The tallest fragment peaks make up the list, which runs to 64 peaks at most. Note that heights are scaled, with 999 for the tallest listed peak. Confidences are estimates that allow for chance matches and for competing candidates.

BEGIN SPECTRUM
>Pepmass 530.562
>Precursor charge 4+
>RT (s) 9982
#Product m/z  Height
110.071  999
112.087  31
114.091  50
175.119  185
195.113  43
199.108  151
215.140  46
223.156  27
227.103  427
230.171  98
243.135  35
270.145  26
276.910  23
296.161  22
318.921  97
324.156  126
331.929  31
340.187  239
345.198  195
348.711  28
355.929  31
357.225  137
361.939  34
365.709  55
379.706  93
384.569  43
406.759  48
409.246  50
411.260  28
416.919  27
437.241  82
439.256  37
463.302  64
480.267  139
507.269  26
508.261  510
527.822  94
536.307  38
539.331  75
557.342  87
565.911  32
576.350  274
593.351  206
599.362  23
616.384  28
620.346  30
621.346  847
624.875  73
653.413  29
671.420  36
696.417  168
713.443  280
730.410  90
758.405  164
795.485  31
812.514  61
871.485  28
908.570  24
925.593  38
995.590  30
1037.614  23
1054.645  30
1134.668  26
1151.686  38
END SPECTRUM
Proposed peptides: {"(tmt)-DYLHLPPEIVPATLRR": "99%"}
Mods: a TMT 6/10/11-plex tag on the N-terminus | Calculated mass: 2118.2152 Da | Matched intensity: 90% | Backbone bonds with an ion: 12 of 15 | Residues the ladder does not order: A12-R15
Peak annotations: immonium H = 110.071 | immonium R-17 = 112.087 | y1 = 175.119 | PP internal = 195.113 | PE-28 internal = 199.108 | TL internal = 215.140 | PE internal = 227.103 | whole tag = 230.171 | EI internal = 243.135 | PAT internal = 270.145 | PPE internal = 324.156 | PEI internal = 340.187 | b1 = 345.198 | y6-17(2+) = 348.711 | y6(2+) = 357.225 | b4(2+) = 379.706 | y10(3+) = 384.569 | y7(2+) = 406.759 | y11(3+) = 416.919 | LPPE internal = 437.241 | PEIV internal = 439.256 | y8(2+) = 463.302 | a2 = 480.267 | b2 = 508.261 | y9(2+) = 527.822 | PPEIV internal = 536.307 | PATLR internal = 539.331 | y10(2+) = 576.350 | a3 = 593.351 | y5-17 = 599.362 | y5 = 616.384 | b3 = 621.346 | y11(2+) = 624.875 | y6-17 = 696.417 | y6 = 713.443 | a4 = 730.410 | b4 = 758.405 | y7-17 = 795.485 | y7 = 812.514 | b5 = 871.485 | y8-17 = 908.570 | y8 = 925.593 | y9-17 = 1037.614 | y9 = 1054.645 | y10-17 = 1134.668 | y10 = 1151.686

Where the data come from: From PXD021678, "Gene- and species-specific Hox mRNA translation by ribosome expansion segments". Organism(s): Mus musculus. Sample conditions: strain: C3H/10T1/2; material: cell lysate; extract: 4xS1m aptamer RNA pulldown, RNase A eluate. Protease used: trypsin. MS2 spectra: HCD, acquired on LTQ Orbitrap Elite.